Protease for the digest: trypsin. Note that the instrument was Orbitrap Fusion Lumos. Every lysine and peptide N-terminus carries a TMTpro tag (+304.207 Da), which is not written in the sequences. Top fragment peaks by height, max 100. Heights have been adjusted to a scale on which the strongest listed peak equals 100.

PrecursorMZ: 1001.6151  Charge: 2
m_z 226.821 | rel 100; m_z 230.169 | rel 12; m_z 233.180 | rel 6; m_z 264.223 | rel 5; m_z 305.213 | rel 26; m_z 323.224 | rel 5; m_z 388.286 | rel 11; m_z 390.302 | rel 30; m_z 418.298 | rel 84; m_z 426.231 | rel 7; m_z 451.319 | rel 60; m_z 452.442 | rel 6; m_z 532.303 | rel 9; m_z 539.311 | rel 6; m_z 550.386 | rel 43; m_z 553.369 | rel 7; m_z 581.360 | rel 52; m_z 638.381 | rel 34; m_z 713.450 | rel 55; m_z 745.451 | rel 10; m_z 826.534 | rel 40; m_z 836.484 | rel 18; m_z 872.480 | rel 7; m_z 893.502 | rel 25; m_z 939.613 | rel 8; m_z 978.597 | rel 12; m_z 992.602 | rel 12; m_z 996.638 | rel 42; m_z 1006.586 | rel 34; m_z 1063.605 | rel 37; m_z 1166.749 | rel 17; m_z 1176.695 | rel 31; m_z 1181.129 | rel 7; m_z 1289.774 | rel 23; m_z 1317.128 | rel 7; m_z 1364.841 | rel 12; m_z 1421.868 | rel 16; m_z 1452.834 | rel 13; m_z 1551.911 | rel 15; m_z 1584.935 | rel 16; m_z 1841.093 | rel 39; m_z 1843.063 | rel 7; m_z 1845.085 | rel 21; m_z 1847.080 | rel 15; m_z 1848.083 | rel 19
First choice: LYGPTGIGILYVK
P(correct): 99%
Mods: only the fixed ones
Elemental formula: C84[13C]14H158N16[15N]4O23
Intensity explained: 73%
Bonds covered: 11 of 12
Neutral mass: 2001.216 Da
Order not shown by the fragments: P4-T5
Annotated peaks: 418.298 [b1]; 451.319 [y1]; 713.450 [y3]; 581.360 [b2]; 550.386 [y2]; 996.638 [y6]; 826.534 [y4]; 1063.605 [b8]; 1006.586 [b7]; 638.381 [b3]; 1176.695 [b9]; 390.302 [a1]; 305.213 [cleaved tag]; 893.502 [b6]; 1289.774 [b10]; 836.484 [b5]; 1166.749 [y8]; 1584.935 [y12]; 1421.868 [y11]; 1551.911 [b12]; 1452.834 [b11]; 978.597 [a7]; 992.602 [p-H2O 2+]; 1364.841 [y10]; 939.613 [y5]; 553.369 [a2]; 426.231 [int PTGIG]